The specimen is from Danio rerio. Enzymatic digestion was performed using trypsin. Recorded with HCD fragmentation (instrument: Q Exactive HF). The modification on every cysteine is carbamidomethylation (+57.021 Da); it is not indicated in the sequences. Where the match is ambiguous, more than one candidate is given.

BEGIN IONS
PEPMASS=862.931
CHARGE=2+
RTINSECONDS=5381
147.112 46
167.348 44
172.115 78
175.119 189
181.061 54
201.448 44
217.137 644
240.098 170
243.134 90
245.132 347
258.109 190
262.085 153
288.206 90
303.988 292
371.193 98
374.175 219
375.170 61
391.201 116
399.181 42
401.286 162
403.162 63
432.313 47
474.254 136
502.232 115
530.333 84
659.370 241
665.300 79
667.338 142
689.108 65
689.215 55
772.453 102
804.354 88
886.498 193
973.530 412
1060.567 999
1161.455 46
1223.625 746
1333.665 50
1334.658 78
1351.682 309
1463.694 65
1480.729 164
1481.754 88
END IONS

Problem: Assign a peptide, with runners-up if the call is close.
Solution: MLEQYSSNLEELIR
ID confidence: 99%

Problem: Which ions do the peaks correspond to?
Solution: 175.119: y(1), 217.137: a(2), 240.098: int(EQ-H2O), 243.134: int(LE), 245.132: b(2), 258.109: int(EQ), 288.206: y(2), 371.193: int(LEQ), 374.175: b(3), 401.286: y(3), 502.232: b(4), 530.333: y(4), 659.370: y(5), 665.300: b(5), 667.338: y(11)-H2O²⁺, 772.453: y(6), 886.498: y(7), 973.530: y(8), 1060.567: y(9), 1223.625: y(10), 1333.665: y(11)-H2O, 1334.658: y(11)-NH3, 1351.682: y(11), 1463.694: y(12)-NH3, 1480.729: y(12)

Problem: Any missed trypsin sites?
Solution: None.

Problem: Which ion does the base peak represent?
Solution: m/z 1060.567 represents y(9), namely the last 9 residues (SSNLEELIR), charge 1+.

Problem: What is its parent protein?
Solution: Retinal guanylyl cyclase 2 isoform X1 (gc2, A0AC58FXA4), residues 827 to 840.

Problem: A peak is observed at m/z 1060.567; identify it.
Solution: That peak, m/z 1060.567, is y(9): the last 9 residues (SSNLEELIR), charge 1+.